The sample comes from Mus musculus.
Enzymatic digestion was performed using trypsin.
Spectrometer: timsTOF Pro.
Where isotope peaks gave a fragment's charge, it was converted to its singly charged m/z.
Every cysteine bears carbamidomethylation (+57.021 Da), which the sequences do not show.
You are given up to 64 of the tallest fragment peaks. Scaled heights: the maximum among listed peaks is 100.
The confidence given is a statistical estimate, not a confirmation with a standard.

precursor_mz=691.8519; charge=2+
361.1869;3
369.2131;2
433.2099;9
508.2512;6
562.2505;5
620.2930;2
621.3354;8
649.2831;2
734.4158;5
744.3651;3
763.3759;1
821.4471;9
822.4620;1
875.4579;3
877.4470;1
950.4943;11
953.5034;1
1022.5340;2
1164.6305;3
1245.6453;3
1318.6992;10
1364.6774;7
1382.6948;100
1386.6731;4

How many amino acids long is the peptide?
The peptide has 11 residues.

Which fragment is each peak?
361.1869 = y3+ +EGR, 508.2512 = y4+ +F, 621.3354 = y5+ +L, 734.4158 = y6+ +L, 821.4471 = y7+ +S, 950.4943 = y8+ +E, 1164.6305 = y9+ +K(+86.04), 433.2099 = b3+ +M(+15.99)AK(+86.04), 562.2505 = b4+ +E, 649.2831 = b5+ +S, 875.4579 = b7+ +LL, 1022.5340 = b8+ +F, 369.2131 = b3-CH4SO+, 744.3651 = b6-H2O+, 1382.6948 = parent+

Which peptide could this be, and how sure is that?
M(+15.99)AK(+86.04)ESLLFEGR (confidence 0.90)

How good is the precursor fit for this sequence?
Taking 691.8529 as the calculated m/z, the error equals -1.4 ppm.

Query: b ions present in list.
b3, b4, b5, b7 and b8.

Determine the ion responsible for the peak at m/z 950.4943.
m/z 950.4943, ion y8+, the last 8 residues (ESLLFEGR), charge 1+.

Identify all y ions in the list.
y3, y4, y5, y6, y7, y8 and y9.